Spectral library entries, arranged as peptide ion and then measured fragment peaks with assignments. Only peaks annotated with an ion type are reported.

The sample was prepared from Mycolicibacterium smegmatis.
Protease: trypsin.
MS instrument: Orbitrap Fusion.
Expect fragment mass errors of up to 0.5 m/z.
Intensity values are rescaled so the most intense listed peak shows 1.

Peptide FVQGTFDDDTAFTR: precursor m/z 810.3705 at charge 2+
-----
219.2  1.000 <a2>;
1245.7  0.701 <y11>;
940.5  0.562 <y8>;
595.4  0.539 <y5>;
175.1  0.535 <y1>;
375.3  0.492 <b3>;
825.5  0.489 <y7>;
276.1  0.457 <y2>;
1087.6  0.452 <y9>;
710.4  0.366 <y6>;
247.2  0.282 <b2>;
1188.6  0.241 <y10>;
1356.7  0.240 <y12-NH3>;
357.2  0.229 <b3-H2O>;
423.2  0.225 <y3>;
941.6  0.186 <y8 M+1>;
801.6  0.161 <precursor-H2O++>;
826.5  0.141 <y7 M+1>;
1227.6  0.137 <y11-H2O>;
494.3  0.134 <y4>;
596.4  0.131 <y5 M+1>;
807.4  0.129 <y7-H2O>;
432.2  0.129 <b4>;
1088.5  0.123 <y9 M+1>
-----
Estimated probability: 99%

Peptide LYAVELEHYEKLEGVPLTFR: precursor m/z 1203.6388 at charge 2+
-----
633.4  1.000 <y5>;
348.2  0.921 <b3>;
175.1  0.888 <y1>;
789.5  0.604 <y7>;
277.1  0.574 <b2>;
1031.6  0.540 <y9>;
1065.9  0.535 <y18++>;
1159.8  0.441 <y10>;
1288.8  0.438 <y11>;
136.2  0.393 <imm. Y>;
634.5  0.383 <y5 M+1>;
1247.7  0.373 <b10>;
955.5  0.371 <b8>;
790.3  0.358 <y7 M+1>;
249.1  0.354 <a2>;
918.6  0.332 <y8>;
1194.4  0.326 <precursor-H2O++>;
1030.4  0.319 <y17++>;
548.3  0.309 <a5>;
576.3  0.309 <b5>;
818.5  0.297 <b7>;
859.7  0.268 <y14++>;
772.4  0.267 <y7-NH3>;
794.8  0.255 <y13++>
-----
Estimated probability: 99%

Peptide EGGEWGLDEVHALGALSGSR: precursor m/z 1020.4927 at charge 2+
-----
831.5  1.000 <y9>;
968.5  0.977 <y10>;
647.4  0.907 <y7>;
175.1  0.843 <y1>;
969.5  0.742 <y10 M+1>;
834.6  0.542 <y16++>;
760.4  0.520 <y8>;
187.1  0.509 <b2>;
216.1  0.380 <a3>;
373.3  0.351 <b4>;
406.3  0.343 <y4>;
1311.7  0.335 <y13>;
832.5  0.320 <y9 M+1>;
244.1  0.319 <b3>;
616.3  0.307 <b6>;
741.6  0.306 <y15++>;
301.1  0.280 <y3-H2O>;
1011.6  0.277 <precursor-H2O++>;
1196.7  0.260 <y12>;
356.1  0.249 <b4-NH3>;
519.3  0.247 <y5>;
355.1  0.245 <b4-H2O>;
1312.7  0.225 <y13 M+1>;
973.3  0.224 <b9>
-----
Estimated probability: 99%